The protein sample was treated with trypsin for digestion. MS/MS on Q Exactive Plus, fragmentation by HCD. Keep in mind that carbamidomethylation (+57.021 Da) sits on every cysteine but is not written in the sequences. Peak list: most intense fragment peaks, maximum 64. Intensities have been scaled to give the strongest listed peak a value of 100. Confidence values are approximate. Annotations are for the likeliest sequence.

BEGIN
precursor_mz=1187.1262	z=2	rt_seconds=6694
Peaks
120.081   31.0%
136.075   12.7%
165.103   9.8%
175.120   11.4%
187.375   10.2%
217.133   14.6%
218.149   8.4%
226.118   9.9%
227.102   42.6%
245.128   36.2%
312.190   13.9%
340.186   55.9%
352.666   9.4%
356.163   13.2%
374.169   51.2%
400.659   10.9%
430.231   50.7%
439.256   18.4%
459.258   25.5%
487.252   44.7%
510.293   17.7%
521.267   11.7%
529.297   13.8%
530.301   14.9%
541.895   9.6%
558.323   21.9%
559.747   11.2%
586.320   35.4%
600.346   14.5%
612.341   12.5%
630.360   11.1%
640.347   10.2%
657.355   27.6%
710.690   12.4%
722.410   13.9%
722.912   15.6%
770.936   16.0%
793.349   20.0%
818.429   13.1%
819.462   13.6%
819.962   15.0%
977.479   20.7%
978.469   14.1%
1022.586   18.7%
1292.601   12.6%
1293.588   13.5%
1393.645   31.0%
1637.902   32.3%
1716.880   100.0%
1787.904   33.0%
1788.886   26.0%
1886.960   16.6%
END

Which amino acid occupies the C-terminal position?
Arginine, written R.

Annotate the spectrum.
175.120 y1 +R | 793.349 y6 | 977.479 y8 +AI | 1292.601 y11 +SID | 1393.645 y12 +T | 1716.880 y15 +PLL | 1787.904 y16 +A | 1886.960 y17 +V | 245.128 b2 +FP | 374.169 b3 +E | 487.252 b4 +I | 586.320 b5 +V | 657.355 b6 +A | 356.163 b3-H2O | 217.133 a2 | 459.258 a4 | 558.323 a5 | 227.102 internal PE | 340.186 internal PEI | 439.256 internal PEIV | 510.293 internal PEIVA | 120.081 immonium F

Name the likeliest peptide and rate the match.
FPEIVAPLLTSIDAISLECER
Certainty: 99%

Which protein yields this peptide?
Mevalonate kinase (MVK, Q03426), residues 257 to 277.